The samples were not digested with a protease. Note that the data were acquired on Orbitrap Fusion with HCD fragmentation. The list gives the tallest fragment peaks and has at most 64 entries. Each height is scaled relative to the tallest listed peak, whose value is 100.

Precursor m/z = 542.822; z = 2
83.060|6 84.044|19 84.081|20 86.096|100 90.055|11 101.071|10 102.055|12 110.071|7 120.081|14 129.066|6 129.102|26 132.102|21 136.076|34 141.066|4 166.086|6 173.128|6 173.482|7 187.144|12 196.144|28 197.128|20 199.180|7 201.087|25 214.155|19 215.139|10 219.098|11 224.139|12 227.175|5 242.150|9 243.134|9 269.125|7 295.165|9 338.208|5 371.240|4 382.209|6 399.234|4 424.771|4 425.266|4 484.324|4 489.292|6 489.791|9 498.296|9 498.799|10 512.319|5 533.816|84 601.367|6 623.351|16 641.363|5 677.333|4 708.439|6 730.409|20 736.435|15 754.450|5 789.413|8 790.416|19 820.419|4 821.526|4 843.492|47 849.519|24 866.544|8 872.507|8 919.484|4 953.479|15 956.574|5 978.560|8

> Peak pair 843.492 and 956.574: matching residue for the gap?
Observed 113.082, residue mass 113.084, matched to leucine or isoleucine (L/I).

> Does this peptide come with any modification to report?
No, none to report.

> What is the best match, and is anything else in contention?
{"QLIERILEA": 0.99}

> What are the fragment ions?
84.04 (immonium E-H2O); 86.10 (immonium L/I); 90.06 (y1); 101.07 (a1); 102.06 (immonium E); 199.18 (internal LI-CO); 201.09 (y2-H2O); 214.16 (a2); 215.14 (internal IE-CO); 219.10 (y2); 224.14 (b2-H2O); 227.18 (internal LI); 242.15 (b2); 243.13 (internal IE); 338.21 (b3-NH3); 399.23 (internal IER); 424.77 (b7-H2O++); 425.27 (b7-NH3++); 489.29 (b8-H2O++); 498.30 (b8++); 498.80 (b8++ iso1); 512.32 (internal LIER); 533.82 (precursor-H2O++); 601.37 (y5); 623.35 (b5-NH3); 730.41 (y6); 736.44 (b6-NH3); 843.49 (y7); 849.52 (b7-NH3); 866.54 (b7); 956.57 (y8); 978.56 (b8-NH3)

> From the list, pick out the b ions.
b2, b7 and b8.